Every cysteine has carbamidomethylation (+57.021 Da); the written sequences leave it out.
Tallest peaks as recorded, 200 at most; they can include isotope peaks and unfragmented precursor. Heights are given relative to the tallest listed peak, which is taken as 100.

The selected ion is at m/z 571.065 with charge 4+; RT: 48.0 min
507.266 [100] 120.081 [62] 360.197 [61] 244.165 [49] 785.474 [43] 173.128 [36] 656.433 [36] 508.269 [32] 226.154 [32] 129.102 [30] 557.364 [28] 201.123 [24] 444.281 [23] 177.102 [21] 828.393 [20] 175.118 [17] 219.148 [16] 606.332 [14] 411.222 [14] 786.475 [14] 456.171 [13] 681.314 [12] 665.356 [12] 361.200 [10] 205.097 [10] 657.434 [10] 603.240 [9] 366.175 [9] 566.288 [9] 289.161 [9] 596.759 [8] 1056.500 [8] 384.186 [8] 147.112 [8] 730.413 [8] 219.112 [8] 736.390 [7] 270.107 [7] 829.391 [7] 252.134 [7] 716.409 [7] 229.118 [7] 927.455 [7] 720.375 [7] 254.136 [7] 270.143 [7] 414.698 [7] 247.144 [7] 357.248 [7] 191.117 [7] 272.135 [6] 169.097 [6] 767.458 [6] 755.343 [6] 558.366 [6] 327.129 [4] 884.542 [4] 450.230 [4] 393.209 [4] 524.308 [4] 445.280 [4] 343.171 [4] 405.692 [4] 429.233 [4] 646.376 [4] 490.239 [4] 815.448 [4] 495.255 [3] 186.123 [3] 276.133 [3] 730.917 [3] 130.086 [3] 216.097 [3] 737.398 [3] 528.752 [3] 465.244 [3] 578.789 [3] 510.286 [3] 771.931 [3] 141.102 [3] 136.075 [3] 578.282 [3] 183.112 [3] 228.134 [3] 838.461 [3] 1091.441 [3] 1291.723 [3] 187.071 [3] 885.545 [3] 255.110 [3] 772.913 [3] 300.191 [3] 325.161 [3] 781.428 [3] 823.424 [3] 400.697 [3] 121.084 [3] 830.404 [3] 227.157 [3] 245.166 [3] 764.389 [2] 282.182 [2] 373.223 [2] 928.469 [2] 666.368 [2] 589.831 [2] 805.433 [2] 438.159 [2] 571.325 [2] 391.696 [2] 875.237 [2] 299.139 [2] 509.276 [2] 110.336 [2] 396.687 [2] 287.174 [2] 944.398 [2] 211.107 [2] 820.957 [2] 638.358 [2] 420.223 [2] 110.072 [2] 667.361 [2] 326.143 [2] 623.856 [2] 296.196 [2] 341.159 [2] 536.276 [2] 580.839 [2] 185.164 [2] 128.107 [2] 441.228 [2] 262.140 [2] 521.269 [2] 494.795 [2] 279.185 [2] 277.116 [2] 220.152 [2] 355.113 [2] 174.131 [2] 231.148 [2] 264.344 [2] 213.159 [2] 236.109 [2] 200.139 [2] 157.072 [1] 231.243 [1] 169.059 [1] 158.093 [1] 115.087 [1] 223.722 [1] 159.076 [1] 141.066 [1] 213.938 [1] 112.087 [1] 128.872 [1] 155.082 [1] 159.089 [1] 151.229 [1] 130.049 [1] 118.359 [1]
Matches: {"SIVEHVASKLNIPATNVFANR via the M+1 peak": 0.90}
Mods: none
Formula: C101H166N30O30
Theoretical neutral mass: 2279.2386 Da
Intensity explained: 48%
Bonds covered: 16 of 20
Species: Homo sapiens
Order taken from the database: S1-I2, K9-N11, P13-A14
What each peak is:
ion	m/z
immonium H	110.072
immonium R-NH3	112.087
immonium F	120.081
immonium F+i	121.084
int. AS-H2O	141.066
int. PA-CO	141.102
y1-NH3	158.093
int. AS	159.076
int. PA	169.097
a2	173.128
a2+i	174.131
y1	175.118
b2-H2O	183.112
int. IV-CO	185.164
int. FA-CO	191.117
int. LN-CO	200.139
b2	201.123
int. VE-H2O	211.107
int. IV	213.159
int. TN	216.097
int. FA	219.112
int. VF-CO	219.148
int. VF-CO+i	220.152
int. LN	228.134
int. VE	229.118
int. VF	247.144
int. PAT-H2O	252.134
y4(2+)	254.136
int. PAT	270.143
y2-NH3	272.135
b3-H2O	282.182
y2	289.161
b3	300.191
y3-NH3	343.171
y3	360.197
y3+i	361.200
int. VEH	366.175
int. PATN	384.186
b4	429.233
int. VEHV	465.244
y4-NH3	490.239
y9(2+)	495.255
y4	507.266
y4+i	508.269
y4+2i	509.276
b5	566.288
b11(2+)	589.831
y5	606.332
b12(2+)	646.376
b6	665.356
y6	720.375
b14(2+)	730.413
b14(2+)+i	730.917
b7	736.390
b7+i	737.398
b15-H2O(2+)	771.931
b8	823.424
b12	1291.723

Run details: In terms of species, the sample is from Homo sapiens. Protein cleavage by trypsin. Peptide fragmentation: HCD.